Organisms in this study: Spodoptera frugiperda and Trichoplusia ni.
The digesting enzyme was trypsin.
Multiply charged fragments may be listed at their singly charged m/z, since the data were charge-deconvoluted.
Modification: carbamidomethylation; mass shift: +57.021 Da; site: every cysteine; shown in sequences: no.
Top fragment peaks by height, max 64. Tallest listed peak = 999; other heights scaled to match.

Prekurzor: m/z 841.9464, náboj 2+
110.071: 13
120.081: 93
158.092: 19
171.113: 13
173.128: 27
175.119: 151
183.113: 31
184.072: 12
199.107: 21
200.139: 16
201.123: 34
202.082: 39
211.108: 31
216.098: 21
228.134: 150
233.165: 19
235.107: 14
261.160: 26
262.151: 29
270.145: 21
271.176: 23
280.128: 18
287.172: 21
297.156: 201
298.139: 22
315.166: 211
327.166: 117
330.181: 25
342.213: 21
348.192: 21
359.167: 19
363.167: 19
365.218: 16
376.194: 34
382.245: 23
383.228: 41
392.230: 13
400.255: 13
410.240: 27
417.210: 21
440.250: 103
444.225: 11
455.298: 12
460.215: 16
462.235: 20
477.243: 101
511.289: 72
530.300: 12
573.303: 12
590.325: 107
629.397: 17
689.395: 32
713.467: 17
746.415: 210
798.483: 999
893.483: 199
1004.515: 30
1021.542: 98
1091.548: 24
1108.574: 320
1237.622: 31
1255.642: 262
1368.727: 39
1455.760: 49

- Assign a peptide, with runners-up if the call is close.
  LNSLFSQFGVITNSR
Conf.: 99%
Other possibilities: -

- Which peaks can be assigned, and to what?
  * 120.081 = imm F
* 158.092 = y1-NH3
* 173.128 = int SL-CO
* 175.119 = y1
* 183.113 = int SL-H2O
* 184.072 = int NS-H2O
* 200.139 = a2
* 201.123 = int SL
* 202.082 = int NS
* 211.108 = b2-NH3
* 216.098 = int SQ
* 228.134 = b2
* 233.165 = int LF-CO
* 235.107 = int FS
* 261.160 = int LF
* 262.151 = y2
* 287.172 = a3
* 297.156 = b3-H2O
* 298.139 = b3-NH3
* 315.166 = b3
* 330.181 = int SLF-H2O
* 348.192 = int SLF
* 359.167 = y3-NH3
* 363.167 = int FSQ
* 376.194 = y3
* 410.240 = b4-H2O
* 460.215 = y4-NH3
* 462.235 = int NSLF
* 477.243 = y4
* 573.303 = y5-NH3
* 590.325 = y5
* 689.395 = y6
* 746.415 = y7
* 893.483 = y8
* 1004.515 = y9-NH3
* 1021.542 = y9
* 1091.548 = y10-NH3
* 1108.574 = y10
* 1237.622 = y11-H2O
* 1255.642 = y11
* 1368.727 = y12
* 1455.760 = y13

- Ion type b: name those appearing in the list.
  b2 and b3.

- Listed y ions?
  y1, y2, y3, y4, y5, y6, y7, y8, y9, y10, y11, y12 and y13.

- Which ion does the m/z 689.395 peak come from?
  Assignment for m/z 689.395: y6, i.e. the last 6 residues (VITNSR), charge 1+.

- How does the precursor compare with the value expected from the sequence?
  The theoretical m/z is 841.9467, which gives an error of -0.3 ppm.